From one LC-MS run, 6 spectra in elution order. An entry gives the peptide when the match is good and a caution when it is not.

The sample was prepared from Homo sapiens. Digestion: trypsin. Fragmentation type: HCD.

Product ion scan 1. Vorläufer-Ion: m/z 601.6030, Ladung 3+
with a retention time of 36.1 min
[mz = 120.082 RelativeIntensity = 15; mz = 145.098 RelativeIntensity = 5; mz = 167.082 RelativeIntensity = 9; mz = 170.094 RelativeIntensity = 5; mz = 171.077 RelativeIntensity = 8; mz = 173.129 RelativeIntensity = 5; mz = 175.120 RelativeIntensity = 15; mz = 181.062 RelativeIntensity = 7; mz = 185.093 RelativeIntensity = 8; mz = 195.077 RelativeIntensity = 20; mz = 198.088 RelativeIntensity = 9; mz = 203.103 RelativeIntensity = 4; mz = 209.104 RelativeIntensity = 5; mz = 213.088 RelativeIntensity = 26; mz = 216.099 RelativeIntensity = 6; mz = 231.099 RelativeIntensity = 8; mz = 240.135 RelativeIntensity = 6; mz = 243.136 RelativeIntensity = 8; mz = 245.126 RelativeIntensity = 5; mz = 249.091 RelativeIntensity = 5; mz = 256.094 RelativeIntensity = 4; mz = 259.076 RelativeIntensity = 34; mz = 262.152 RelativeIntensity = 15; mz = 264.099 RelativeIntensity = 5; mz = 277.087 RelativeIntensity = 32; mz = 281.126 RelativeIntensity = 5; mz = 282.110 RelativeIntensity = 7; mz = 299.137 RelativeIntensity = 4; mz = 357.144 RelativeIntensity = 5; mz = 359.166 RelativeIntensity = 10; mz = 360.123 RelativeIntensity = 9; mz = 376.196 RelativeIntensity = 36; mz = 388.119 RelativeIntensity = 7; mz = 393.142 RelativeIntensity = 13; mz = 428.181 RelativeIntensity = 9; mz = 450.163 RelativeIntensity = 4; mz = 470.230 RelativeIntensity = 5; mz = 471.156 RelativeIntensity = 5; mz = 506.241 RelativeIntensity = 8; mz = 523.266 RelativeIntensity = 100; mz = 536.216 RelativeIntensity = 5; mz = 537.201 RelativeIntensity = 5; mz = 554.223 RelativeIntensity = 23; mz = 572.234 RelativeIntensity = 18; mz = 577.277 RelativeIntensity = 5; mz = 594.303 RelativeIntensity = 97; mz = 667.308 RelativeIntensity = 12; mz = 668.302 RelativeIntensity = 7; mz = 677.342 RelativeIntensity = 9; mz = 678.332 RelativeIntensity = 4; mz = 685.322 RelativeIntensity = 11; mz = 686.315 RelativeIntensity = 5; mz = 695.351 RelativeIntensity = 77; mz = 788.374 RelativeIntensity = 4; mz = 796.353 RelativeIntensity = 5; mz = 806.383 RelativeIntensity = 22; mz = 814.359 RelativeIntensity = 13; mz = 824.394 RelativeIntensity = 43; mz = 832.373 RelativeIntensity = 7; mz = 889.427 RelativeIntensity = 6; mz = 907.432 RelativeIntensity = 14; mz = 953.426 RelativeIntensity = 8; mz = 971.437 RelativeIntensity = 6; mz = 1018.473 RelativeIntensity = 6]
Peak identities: 120.082 -> imm. F, 175.120 -> y1, 198.088 -> b2-H2O, 203.103 -> int(TE-CO), 213.088 -> int(TE-H2O), 216.099 -> b2, 231.099 -> int(TE), 243.136 -> int(LE), 245.126 -> y2-NH3, 249.091 -> int(EM[Oxidation]-CO), 259.076 -> int(EM[Oxidation]-H2O), 262.152 -> y2, 277.087 -> int(EM[Oxidation]), 299.137 -> b3-H2O, 359.166 -> y3-NH3, 376.196 -> y3, 428.181 -> b4-H2O, 506.241 -> y4-NH3, 523.266 -> y4, 572.234 -> b6-H2O, 577.277 -> y5-NH3, 594.303 -> y5, 677.342 -> y6-H2O, 685.322 -> b7-H2O, 695.351 -> y6, 806.383 -> y7-H2O, 814.359 -> b8-H2O, 824.394 -> y7, 832.373 -> b8, 907.432 -> y8-CH4SO, 953.426 -> y8-H2O, 971.437 -> y8
Sequence: QSTEGSLEM[Oxidation]ETAFNSR (confident)
Organism: Homo sapiens

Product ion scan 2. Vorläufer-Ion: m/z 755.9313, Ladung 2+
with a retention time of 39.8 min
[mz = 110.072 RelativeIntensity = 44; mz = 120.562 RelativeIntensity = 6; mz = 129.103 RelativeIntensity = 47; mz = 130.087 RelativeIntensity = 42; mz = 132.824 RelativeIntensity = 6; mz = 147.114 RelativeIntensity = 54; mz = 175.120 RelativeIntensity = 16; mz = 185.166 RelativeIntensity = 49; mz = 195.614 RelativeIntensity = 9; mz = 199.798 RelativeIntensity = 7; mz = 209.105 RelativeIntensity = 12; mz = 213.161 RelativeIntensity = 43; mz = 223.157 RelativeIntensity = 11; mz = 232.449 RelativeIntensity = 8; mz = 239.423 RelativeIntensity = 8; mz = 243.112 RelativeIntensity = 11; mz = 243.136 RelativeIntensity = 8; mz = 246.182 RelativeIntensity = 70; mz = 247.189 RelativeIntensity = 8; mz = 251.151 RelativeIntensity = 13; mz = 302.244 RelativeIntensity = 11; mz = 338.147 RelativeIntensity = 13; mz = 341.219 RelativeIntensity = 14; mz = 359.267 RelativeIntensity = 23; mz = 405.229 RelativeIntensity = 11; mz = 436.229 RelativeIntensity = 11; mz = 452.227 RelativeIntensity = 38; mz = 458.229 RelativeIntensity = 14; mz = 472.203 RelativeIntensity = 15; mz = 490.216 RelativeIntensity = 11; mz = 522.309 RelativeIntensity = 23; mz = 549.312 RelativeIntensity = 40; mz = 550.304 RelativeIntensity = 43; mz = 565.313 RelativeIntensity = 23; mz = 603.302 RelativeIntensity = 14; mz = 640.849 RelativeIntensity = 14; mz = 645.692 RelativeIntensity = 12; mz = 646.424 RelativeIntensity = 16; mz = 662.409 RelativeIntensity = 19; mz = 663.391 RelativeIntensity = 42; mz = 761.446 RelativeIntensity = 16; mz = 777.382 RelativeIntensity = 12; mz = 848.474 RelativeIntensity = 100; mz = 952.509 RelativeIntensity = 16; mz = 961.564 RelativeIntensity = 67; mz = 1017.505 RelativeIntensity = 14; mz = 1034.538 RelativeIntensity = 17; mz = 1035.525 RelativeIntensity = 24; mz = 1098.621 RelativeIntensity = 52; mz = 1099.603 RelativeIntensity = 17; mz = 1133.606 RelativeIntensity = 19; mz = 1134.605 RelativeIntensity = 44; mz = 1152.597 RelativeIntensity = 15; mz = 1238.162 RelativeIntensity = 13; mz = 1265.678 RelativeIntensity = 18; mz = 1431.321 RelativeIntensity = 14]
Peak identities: 110.072 -> imm. H, 129.103 -> y1-H2O, 130.087 -> y1-NH3, 147.114 -> y1, 185.166 -> a2, 209.105 -> int(AH), 213.161 -> b2, 223.157 -> int(HI-CO), 243.136 -> int(LQ[Deamidated]), 246.182 -> y2, 251.151 -> int(HI), 338.147 -> int(Q[Deamidated]AH), 359.267 -> y3, 522.309 -> a5, 550.304 -> b5, 640.849 -> y12-H2O++, 646.424 -> y6, 663.391 -> b6, 761.446 -> y7, 848.474 -> y8, 961.564 -> y9, 1035.525 -> b10-H2O, 1098.621 -> y10, 1134.605 -> b11-H2O, 1152.597 -> b11, 1265.678 -> b12
Sequence: VLQ[Deamidated]AHISDTSVIVK (confident)
Organism: Homo sapiens

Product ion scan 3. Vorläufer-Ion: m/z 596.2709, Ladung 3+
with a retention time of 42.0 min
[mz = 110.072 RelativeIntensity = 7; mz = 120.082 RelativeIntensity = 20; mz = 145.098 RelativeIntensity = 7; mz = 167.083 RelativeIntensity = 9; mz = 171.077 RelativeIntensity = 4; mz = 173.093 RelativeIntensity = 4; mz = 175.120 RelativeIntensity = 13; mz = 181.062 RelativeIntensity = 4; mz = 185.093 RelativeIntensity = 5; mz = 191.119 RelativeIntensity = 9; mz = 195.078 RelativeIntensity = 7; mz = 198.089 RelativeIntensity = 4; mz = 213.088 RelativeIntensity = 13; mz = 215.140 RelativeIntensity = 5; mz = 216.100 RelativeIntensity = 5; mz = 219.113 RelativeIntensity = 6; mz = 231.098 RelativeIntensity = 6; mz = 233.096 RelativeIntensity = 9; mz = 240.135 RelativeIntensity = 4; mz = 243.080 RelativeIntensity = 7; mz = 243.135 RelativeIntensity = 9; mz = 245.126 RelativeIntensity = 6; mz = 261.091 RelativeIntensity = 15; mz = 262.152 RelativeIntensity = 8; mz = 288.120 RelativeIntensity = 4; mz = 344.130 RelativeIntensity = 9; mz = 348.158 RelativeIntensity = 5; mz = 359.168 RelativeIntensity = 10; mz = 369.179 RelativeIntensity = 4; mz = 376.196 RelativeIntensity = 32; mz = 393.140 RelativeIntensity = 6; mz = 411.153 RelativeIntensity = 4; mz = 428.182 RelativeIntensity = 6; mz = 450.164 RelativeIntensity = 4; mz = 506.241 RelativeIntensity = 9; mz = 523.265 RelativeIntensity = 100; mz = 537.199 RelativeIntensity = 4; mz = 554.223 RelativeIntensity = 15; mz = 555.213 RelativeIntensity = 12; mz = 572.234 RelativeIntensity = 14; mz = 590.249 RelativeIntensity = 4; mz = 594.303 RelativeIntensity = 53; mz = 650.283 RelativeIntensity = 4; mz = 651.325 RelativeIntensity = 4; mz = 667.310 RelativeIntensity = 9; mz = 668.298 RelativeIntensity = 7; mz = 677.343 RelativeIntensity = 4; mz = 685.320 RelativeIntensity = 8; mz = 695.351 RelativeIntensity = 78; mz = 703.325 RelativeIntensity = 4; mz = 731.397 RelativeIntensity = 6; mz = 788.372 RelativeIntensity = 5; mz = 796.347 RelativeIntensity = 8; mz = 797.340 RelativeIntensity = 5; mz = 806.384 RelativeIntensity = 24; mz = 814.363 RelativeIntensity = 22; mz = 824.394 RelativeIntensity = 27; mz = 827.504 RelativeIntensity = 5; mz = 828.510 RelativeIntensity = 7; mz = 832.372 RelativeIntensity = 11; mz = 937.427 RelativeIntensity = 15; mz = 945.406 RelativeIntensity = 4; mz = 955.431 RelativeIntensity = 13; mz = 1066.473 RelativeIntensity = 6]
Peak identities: 120.082 -> imm. F, 145.098 -> int(TA-CO), 173.093 -> int(TA), 175.120 -> y1, 191.119 -> int(AF-CO), 198.089 -> b2-H2O, 213.088 -> int(TE-H2O), 215.140 -> int(LE-CO), 216.100 -> b2, 219.113 -> int(AF), 231.098 -> int(TE), 233.096 -> int(EM-CO), 243.080 -> int(EM-H2O), 243.135 -> int(LE), 245.126 -> y2-NH3, 261.091 -> int(EM), 262.152 -> y2, 288.120 -> int(TEG), 359.168 -> y3-NH3, 376.196 -> y3, 428.182 -> b4-H2O, 506.241 -> y4-NH3, 523.265 -> y4, 572.234 -> b6-H2O, 590.249 -> b6, 594.303 -> y5, 677.343 -> y6-H2O, 685.320 -> b7-H2O, 695.351 -> y6, 703.325 -> b7, 806.384 -> y7-H2O, 814.363 -> b8-H2O, 824.394 -> y7, 832.372 -> b8, 937.427 -> y8-H2O, 945.406 -> b9-H2O, 955.431 -> y8, 1066.473 -> y9-H2O
Sequence: QSTEGSLEMETAFNSR (confident)
Organism: Homo sapiens

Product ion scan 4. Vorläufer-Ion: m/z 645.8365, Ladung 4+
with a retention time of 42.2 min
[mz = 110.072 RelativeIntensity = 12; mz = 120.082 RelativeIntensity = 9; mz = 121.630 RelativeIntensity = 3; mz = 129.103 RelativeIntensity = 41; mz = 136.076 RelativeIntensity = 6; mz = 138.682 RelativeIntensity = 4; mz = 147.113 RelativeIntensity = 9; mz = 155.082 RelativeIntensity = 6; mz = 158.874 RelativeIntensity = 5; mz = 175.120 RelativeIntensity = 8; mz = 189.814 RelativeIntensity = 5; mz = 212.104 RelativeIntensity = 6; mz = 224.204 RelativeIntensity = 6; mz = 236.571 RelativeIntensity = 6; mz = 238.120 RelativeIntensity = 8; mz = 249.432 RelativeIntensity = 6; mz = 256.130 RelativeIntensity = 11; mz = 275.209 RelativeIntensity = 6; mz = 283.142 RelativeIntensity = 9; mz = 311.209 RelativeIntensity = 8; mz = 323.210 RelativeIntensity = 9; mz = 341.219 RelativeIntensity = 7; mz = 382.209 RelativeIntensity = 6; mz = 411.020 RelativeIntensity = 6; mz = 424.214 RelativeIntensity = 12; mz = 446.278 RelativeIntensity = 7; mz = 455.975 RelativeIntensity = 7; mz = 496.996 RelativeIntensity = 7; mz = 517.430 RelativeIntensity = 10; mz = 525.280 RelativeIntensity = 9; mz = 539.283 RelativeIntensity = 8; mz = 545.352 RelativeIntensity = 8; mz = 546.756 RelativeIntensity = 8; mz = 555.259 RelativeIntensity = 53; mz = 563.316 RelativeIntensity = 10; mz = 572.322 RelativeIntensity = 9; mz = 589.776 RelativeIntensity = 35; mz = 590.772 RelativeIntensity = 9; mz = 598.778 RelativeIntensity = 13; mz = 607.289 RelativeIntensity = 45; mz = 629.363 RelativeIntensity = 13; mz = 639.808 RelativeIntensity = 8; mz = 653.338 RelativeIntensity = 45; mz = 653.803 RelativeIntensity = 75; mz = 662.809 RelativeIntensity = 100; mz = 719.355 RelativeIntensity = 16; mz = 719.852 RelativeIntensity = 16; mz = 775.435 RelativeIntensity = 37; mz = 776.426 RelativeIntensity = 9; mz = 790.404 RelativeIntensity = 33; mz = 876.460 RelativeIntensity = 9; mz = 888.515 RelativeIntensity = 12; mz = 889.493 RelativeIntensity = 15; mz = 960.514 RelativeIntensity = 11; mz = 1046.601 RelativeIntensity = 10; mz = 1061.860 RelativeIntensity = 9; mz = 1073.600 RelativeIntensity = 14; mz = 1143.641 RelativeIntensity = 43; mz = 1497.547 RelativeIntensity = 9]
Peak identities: 110.072 -> imm. H, 120.082 -> imm. F, 129.103 -> y1-H2O, 147.113 -> y1, 155.082 -> int(PG), 238.120 -> int(PGT-H2O), 256.130 -> int(PGT), 275.209 -> y2, 283.142 -> b8+++, 424.214 -> b8++, 446.278 -> y4, 525.280 -> b5, 546.756 -> b10-NH3++, 555.259 -> b10++, 563.316 -> y11-H2O++, 572.322 -> y11++, 589.776 -> b11-H2O++, 598.778 -> b11++, 629.363 -> y6-NH3, 653.338 -> b6, 653.803 -> b12-H2O++, 662.809 -> b12++, 719.355 -> b13++, 719.852 -> b13++ isotope, 775.435 -> y7, 790.404 -> b7, 888.515 -> y8, 1046.601 -> y10, 1143.641 -> y11
Sequence: [Gln->pyro-Glu]-QRSGLQHGFDSQLPGTLETVNGKK (confident)
Organism: Homo sapiens

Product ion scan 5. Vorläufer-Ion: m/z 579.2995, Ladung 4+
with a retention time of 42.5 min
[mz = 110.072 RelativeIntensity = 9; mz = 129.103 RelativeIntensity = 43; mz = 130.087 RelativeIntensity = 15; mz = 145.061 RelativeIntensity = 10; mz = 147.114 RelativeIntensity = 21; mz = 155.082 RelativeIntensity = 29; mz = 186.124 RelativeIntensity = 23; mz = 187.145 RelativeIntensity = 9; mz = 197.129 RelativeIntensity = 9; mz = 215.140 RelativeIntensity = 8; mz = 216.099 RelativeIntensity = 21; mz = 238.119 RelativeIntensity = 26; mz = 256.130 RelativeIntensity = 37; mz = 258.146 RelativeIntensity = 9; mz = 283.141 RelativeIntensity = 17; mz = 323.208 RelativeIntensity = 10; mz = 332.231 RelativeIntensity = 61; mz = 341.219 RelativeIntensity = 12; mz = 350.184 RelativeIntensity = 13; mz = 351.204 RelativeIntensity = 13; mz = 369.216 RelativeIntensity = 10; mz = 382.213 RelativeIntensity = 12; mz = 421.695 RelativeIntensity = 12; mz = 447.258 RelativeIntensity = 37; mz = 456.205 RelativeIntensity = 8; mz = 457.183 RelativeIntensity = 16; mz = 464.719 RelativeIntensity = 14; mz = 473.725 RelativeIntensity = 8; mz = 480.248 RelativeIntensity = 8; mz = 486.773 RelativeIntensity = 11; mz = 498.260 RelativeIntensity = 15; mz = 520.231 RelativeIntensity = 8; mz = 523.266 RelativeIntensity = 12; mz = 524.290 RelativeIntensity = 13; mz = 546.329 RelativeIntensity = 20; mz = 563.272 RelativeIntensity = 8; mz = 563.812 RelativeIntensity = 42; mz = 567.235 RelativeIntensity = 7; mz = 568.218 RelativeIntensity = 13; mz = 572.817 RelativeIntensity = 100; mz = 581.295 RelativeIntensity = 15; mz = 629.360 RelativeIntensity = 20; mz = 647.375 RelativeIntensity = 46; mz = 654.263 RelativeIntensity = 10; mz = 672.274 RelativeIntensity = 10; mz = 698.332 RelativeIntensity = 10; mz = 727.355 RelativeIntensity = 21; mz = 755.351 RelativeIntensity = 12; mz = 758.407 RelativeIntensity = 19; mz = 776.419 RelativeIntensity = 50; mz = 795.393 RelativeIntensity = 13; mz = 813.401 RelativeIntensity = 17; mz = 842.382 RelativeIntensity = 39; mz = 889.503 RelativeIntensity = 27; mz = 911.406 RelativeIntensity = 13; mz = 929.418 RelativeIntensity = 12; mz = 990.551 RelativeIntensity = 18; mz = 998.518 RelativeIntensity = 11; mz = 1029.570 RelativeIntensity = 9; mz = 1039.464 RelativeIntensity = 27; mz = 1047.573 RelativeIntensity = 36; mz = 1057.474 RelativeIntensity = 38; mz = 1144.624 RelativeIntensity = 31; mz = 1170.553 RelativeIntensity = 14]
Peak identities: 110.072 -> imm. H, 129.103 -> y1-H2O, 130.087 -> y1-NH3, 145.061 -> b2, 147.114 -> y1, 155.082 -> int(PG), 186.124 -> int(GK), 187.145 -> int(TL-CO), 197.129 -> int(TL-H2O), 215.140 -> int(TL), 216.099 -> int(SQ), 238.119 -> int(PGT-H2O), 256.130 -> int(PGT), 258.146 -> b3, 332.231 -> y3, 369.216 -> int(LPGT), 382.213 -> y11+++, 421.695 -> b8++, 447.258 -> y4, 456.205 -> b9-H2O++, 457.183 -> int(HGFD), 486.773 -> y9-H2O++, 498.260 -> int(PGTLE), 520.231 -> b10-H2O++, 523.266 -> b5, 524.290 -> y10++, 546.329 -> y5, 563.812 -> y11-H2O++, 572.817 -> y11++, 629.360 -> y12++, 647.375 -> y6, 727.355 -> b7, 758.407 -> y7-H2O, 776.419 -> y7, 842.382 -> b8, 889.503 -> y8, 911.406 -> b9-H2O, 929.418 -> b9, 990.551 -> y9, 1029.570 -> y10-H2O, 1039.464 -> b10-H2O, 1047.573 -> y10, 1057.474 -> b10, 1144.624 -> y11, 1170.553 -> b11
Sequence: SGLQHGFDSQLPGTLETVN[Deamidated]GKK (confident)
Organism: Homo sapiens

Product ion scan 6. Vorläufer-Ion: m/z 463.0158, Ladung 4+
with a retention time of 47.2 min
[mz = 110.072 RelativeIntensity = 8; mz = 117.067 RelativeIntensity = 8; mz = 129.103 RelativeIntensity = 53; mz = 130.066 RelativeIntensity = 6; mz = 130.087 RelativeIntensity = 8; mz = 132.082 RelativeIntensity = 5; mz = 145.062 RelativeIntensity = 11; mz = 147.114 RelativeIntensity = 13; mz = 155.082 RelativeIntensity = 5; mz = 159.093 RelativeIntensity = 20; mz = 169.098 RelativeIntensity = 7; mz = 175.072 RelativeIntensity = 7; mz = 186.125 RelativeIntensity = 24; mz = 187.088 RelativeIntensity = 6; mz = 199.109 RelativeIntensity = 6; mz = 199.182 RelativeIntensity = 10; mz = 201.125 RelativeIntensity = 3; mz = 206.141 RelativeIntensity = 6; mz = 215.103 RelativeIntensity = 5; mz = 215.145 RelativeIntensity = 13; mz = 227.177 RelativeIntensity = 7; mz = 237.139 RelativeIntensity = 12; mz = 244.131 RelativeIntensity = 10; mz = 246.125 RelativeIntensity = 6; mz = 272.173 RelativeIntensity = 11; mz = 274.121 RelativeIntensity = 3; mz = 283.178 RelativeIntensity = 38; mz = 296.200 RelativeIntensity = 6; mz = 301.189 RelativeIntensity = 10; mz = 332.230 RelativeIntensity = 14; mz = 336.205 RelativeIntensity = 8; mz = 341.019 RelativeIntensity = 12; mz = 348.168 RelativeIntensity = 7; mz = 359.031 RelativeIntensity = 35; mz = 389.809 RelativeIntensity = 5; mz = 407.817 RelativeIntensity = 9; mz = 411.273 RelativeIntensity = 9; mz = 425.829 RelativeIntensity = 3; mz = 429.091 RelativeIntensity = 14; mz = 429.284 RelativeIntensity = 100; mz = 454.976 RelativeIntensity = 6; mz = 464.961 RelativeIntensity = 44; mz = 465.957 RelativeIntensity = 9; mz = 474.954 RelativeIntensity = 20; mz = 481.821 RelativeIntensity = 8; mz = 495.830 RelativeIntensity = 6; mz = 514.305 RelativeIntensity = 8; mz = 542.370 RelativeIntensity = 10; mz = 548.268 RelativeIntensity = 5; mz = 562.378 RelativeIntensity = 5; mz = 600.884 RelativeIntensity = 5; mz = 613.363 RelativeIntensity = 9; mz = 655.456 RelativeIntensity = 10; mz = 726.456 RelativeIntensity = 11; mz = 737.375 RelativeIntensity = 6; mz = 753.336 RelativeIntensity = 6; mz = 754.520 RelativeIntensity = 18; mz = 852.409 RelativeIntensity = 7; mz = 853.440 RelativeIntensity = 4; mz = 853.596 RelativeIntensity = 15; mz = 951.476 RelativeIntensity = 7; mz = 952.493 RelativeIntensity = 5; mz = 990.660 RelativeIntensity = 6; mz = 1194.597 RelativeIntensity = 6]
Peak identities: 110.072 -> imm. H, 117.067 -> a2, 129.103 -> y1-H2O, 130.087 -> y1-NH3, 145.062 -> b2, 147.114 -> y1, 159.093 -> imm. W, 215.145 -> y4++, 244.131 -> b3, 283.178 -> int(PGK), 332.230 -> y3, 336.205 -> int(VHV), 411.273 -> y4-H2O, 429.284 -> y4, 495.830 -> y9++, 542.370 -> y5, 548.268 -> b10++, 600.884 -> y11-NH3++, 655.456 -> y6, 754.520 -> y7, 853.596 -> y8, 990.660 -> y9, 1194.597 -> b11
Sequence: SGVN[Deamidated]SWQVHVVLLPGKK (tentative); else SGVNSWQ[Deamidated]VHVVLLPGKK (doubtful)
Localization is not certain.
Organism: Homo sapiens